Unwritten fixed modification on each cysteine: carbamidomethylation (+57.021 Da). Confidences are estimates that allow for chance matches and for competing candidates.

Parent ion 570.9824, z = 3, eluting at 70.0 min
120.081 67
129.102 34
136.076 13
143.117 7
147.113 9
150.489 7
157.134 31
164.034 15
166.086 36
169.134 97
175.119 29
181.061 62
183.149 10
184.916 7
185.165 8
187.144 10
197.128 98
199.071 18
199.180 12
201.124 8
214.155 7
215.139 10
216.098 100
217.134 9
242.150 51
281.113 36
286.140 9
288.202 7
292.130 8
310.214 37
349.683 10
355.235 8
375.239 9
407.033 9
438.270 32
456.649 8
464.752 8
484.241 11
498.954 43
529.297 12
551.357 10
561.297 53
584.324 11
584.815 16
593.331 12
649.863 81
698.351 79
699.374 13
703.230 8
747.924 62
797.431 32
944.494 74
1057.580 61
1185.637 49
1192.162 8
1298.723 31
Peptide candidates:
1. SQPVLQIFVHGESLR at M+1 0.90
Explained intensity: 75%
Organism: Homo sapiens
Peak labels: 120.08 = Imm-F; 169.13 = internal-PV-CO; 175.12 = y1; 197.13 = internal-PV; 199.07 = b2-NH3; 201.12 = internal-SL; 214.16 = internal-LQ-CO; 216.10 = b2; 242.15 = internal-LQ; 288.20 = y2; 310.21 = internal-PVL; 349.68 = y6²⁺; 355.24 = internal-LQI; 375.24 = y3; 438.27 = internal-QPVL; 498.95 = y13³⁺; 529.30 = y9²⁺; 551.36 = internal-PVLQI; 561.30 = y5; 584.32 = y10-H2O²⁺; 584.82 = y10-NH3²⁺; 593.33 = y10²⁺; 649.86 = y11²⁺; 698.35 = y6; 747.92 = y13²⁺; 797.43 = y7; 944.49 = y8; 1057.58 = y9; 1185.64 = y10; 1298.72 = y11

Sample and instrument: Material from Homo sapiens was analysed. Recorded for this sample: material: lung tissue; clinical group: lung adenocarcinoma tumor; method: nanoLC-MS/MS, Q Exactive Plus, data-dependent, label-free. Cleaved with trypsin. Method used for fragmentation: HCD.